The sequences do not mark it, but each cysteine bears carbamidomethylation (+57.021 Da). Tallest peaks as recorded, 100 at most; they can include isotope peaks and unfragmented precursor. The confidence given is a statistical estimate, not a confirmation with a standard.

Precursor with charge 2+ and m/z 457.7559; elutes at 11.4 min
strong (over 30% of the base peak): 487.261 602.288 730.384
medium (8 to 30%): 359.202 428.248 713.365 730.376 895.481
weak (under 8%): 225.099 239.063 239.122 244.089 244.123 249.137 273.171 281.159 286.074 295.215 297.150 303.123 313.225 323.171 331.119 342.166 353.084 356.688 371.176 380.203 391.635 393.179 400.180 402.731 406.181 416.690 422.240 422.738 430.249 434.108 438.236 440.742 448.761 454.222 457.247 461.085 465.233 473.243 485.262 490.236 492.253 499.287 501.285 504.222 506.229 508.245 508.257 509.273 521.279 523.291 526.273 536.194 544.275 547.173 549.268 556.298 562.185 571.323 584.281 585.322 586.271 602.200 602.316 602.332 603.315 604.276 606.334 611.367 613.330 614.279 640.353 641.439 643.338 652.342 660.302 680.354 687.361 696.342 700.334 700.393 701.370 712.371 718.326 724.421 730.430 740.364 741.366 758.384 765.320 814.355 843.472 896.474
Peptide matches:
* ALKDGASPR, 0.99
Theoretical neutral mass: 913.4981 Da
Backbone bonds with an ion: 7 of 8
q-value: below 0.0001
Measured neutral mass: 913.497 Da
Peak identities: 602.288 (y6) | 730.384 (y7) | 487.261 (y5) | 713.365 (y7-NH3) | 359.202 (y3) | 428.248 (b4) | 643.338 (b7) | 584.281 (y6-H2O) | 430.249 (y4) | 712.371 (y7-H2O) | 843.472 (y8) | 422.240 (y8++) | 295.215 (b3-H2O) | 485.262 (b5) | 556.298 (b6) | 356.688 (y7-H2O++) | 313.225 (b3)

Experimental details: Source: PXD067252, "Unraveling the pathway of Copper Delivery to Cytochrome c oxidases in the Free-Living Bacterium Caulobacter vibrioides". The sample comes from Caulobacter vibrioides NA1000. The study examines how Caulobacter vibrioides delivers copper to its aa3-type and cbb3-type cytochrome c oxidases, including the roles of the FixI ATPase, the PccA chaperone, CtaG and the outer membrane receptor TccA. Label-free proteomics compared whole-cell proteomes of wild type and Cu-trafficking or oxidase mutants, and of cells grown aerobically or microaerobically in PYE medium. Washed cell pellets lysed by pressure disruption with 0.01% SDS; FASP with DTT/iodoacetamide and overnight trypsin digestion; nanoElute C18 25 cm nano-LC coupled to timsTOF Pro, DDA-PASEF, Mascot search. The sample: strain: NA1000; material: whole cells. Digestion protease: trypsin. Mass spectrometer used: timsTOF Pro.